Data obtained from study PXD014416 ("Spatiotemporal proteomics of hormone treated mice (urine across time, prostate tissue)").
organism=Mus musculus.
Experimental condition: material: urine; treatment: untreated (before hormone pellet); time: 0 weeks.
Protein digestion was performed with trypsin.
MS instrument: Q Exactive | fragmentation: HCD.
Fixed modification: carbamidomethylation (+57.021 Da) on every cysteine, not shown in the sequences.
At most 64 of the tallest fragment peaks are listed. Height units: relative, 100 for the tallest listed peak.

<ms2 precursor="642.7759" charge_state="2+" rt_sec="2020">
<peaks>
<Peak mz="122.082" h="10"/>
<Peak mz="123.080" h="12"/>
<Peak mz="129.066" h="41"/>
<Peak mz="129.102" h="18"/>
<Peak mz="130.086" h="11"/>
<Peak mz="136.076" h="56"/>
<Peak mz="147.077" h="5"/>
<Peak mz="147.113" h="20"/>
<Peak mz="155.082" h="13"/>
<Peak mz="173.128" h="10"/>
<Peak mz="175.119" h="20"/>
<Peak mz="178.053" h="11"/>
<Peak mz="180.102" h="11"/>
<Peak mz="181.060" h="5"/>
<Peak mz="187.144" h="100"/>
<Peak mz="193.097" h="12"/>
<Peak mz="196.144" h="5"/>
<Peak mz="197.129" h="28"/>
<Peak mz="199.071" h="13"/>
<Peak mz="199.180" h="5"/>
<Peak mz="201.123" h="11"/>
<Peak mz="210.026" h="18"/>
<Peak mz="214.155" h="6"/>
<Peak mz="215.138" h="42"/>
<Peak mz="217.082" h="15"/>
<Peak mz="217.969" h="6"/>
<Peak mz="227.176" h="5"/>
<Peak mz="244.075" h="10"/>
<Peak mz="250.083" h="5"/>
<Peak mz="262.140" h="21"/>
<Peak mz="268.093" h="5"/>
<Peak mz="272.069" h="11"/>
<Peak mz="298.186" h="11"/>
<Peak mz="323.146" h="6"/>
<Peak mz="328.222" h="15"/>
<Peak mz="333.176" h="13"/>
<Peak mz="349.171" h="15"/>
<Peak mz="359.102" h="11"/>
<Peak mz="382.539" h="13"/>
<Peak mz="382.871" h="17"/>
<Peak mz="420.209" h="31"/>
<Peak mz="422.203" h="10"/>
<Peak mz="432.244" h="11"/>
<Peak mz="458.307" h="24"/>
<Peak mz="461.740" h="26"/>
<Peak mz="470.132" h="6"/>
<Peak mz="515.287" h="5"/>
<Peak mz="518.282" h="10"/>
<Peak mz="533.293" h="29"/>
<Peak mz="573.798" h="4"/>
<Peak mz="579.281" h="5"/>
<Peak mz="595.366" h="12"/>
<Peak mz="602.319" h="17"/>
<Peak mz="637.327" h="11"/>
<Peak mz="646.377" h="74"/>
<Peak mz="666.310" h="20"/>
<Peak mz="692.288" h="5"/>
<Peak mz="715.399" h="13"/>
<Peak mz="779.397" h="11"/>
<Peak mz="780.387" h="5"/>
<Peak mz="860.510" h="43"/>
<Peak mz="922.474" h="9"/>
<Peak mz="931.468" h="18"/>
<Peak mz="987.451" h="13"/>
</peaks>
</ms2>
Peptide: ECSELSM[+15.9949]VADK
Posterior probability: 0.90
Mods: oxidation on M7
Formula: C50H85N13O22S2
Precursor error: -0.1 ppm
Explained intensity: 17%
Bonds covered: 7 of 10
Neutral mass: 1283.537 Da
Specificity: one end was not made by the enzyme
Residues whose order the peaks leave open: E1-E4
Peak annotations:
- y(1), 147.113
- y(2), 262.140
- y(3), 333.176
- y(4), 432.244
- y(5), 579.281
- y(6), 666.310
- y(7), 779.397
- y(1)-H2O, 129.102
- y(1)-NH3, 130.086
- y(7)-CH4SO, 715.399
- y(9)-CH4SO, 931.468
- b(2)-H2O, 272.069
- b(3)-H2O, 359.102